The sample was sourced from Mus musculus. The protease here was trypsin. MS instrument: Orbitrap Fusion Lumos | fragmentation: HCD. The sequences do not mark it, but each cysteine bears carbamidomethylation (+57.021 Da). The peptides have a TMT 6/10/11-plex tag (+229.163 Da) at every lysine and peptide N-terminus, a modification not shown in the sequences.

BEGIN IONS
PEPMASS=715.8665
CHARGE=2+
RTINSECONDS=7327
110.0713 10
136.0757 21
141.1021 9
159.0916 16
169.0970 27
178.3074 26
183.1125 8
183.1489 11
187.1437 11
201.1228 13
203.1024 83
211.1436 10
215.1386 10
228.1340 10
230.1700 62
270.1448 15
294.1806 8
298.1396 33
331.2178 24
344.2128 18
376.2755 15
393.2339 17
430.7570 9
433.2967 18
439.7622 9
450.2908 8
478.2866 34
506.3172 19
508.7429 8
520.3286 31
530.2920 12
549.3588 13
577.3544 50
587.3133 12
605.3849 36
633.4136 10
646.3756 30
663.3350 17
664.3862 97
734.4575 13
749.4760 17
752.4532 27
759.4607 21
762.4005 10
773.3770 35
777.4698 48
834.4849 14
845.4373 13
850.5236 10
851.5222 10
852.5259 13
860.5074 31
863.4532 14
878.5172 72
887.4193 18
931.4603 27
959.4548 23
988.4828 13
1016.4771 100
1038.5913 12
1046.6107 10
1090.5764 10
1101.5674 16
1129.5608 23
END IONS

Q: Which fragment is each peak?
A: 203.1024 y2, 344.2128 b1, 530.2920 b2, 587.3133 b3, 773.3770 b5, 959.4548 b6, 1016.4771 b7, 1129.5608 b8, 931.4603 a6, 988.4828 a7, 1101.5674 a8, 159.0916 imm W, 230.1700 cleaved tag

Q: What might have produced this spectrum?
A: NWGEGWGLVPS
Certainty: very strong
Alternatives: none found

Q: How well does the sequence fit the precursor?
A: The mass error is -0.6 ppm, as the calculated m/z is 715.8669.